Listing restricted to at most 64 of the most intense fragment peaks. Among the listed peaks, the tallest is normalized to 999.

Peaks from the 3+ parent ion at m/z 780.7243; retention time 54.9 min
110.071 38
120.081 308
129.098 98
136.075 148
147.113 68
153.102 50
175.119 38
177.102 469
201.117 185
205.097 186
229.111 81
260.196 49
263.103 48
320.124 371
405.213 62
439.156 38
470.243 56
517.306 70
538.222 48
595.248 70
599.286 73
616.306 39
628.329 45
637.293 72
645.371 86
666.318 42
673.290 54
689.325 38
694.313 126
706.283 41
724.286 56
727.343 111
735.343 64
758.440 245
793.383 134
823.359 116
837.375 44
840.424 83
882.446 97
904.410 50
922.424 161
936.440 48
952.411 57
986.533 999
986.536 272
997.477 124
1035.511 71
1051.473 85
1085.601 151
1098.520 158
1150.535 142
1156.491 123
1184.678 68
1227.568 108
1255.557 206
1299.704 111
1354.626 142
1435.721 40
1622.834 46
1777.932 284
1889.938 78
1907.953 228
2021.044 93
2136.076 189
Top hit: GFDIEGVEGHDVVPMLQEQIK
Assignment confidence: secure
Mods: none
Formula: C103H162N26O34S
Monoisotopic mass: 2339.1467 Da
Precursor mass error: +1.8 ppm
Measured neutral mass: 2339.151 Da
Residues the ladder does not order: G1-F2, E5-V7, E8-G9, P14-M15, L16-Q19
Marked peaks: 147.113: y1 +K, 260.196: y2 +I, 758.440: y6, 986.533: y8 +PM, 1085.601: y9 +V, 1184.678: y10 +V, 1299.704: y11 +D, 1622.834: y14 +EGH, 1907.953: y17 +EGV, 2021.044: y18 +I, 2136.076: y19 +D, 205.097: b2 +GF, 320.124: b3 +D, 904.410: b9, 1156.491: b11 +HD, 1255.557: b12 +V, 1354.626: b13 +V, 628.329: y5-NH3, 1889.938: y17-H2O, 177.102: a2, 1227.568: a12, 263.103: internal-FD, 439.156: internal-EGHD, 470.243: internal-PMLQ, 599.286: internal-PMLQE, 727.343: internal-PMLQEQ, 110.071: imm H, 120.081: imm F

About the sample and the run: For digestion, trypsin was used.